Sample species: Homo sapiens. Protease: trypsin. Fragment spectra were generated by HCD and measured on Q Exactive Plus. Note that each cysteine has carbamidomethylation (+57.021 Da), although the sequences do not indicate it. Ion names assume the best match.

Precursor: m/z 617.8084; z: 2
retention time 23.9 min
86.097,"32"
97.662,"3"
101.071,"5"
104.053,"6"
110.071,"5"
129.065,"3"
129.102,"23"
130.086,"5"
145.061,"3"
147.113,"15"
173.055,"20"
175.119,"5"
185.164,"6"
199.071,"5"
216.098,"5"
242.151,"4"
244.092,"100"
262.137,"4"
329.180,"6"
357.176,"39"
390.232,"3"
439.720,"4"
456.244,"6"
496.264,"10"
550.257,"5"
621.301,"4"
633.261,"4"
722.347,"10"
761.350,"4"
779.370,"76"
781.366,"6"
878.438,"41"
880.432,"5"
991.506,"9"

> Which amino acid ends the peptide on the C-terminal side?
Lysine, symbol K.

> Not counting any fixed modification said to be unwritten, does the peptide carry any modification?
Nope.

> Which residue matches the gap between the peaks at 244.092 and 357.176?
It works out to 113.084, which fits leucine or isoleucine (L/I) (residue mass 113.084).

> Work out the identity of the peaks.
y1 at 147.113 | y2 at 262.137 | y3 at 390.232 | y5 at 621.301 | y6 at 722.347 | y7 at 779.370 | y8 at 878.438 | y8++ at 439.720 | y9++ at 496.264 | b2 at 173.055 | b3 at 244.092 | b4 at 357.176 | b5 at 456.244 | y1-H2O at 129.102 | y1-NH3 at 130.086 | a2 at 145.061 | a3 at 216.098 | a4 at 329.180 | internal GA-CO at 101.071 | internal GA at 129.065 | internal GAL at 242.151 | Imm-L/I at 86.097

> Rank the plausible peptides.
DGALVGTACKDK
Confidence: very high, 99%

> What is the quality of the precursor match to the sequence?
Against the calculated m/z of 617.8084, the error is -0.1 ppm.

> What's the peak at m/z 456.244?
m/z 456.244: b5, the first 5 residues (DGALV), charge 1+.

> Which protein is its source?
Coronin-7 (CORO7, P57737), residues 179 to 190.